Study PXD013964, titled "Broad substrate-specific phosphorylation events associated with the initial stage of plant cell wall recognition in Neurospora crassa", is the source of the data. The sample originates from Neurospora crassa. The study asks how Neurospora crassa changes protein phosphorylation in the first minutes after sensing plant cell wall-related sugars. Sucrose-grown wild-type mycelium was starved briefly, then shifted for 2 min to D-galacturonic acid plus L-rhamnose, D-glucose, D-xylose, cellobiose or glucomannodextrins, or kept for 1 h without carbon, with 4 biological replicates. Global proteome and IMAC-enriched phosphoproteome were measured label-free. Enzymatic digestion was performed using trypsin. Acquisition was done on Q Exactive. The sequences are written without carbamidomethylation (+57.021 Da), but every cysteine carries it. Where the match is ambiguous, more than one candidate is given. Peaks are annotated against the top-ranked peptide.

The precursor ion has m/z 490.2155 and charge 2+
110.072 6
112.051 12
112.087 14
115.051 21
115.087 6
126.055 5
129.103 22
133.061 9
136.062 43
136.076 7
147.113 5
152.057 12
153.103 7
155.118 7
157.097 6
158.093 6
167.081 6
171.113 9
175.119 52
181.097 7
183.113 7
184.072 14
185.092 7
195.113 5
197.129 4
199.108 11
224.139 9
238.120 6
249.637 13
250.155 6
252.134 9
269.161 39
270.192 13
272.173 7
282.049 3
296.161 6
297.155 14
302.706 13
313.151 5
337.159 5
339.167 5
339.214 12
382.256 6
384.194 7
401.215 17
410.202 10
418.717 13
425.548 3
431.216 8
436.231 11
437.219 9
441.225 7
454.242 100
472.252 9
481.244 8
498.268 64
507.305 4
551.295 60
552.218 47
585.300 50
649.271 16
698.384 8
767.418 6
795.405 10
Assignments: 112.087 immonium R-NH3 | 158.093 y1-NH3 | 175.119 y1 | 184.072 b2-H3PO4 | 249.637 y4 2+ | 282.049 b2 | 297.155 b3-H3PO4 | 401.215 y3 | 441.225 p-H3PO4 2+ | 481.244 b5-H3PO4 | 498.268 y4 | 585.300 y5 | 698.384 y6
Peptide: NS(ph)LSPPER (prob. 0.99)
Calculated mass: 978.4172 Da
Explained intensity: 29%
Organism: Neurospora crassa
Stretches of unproven order: N1-S2, P6-E7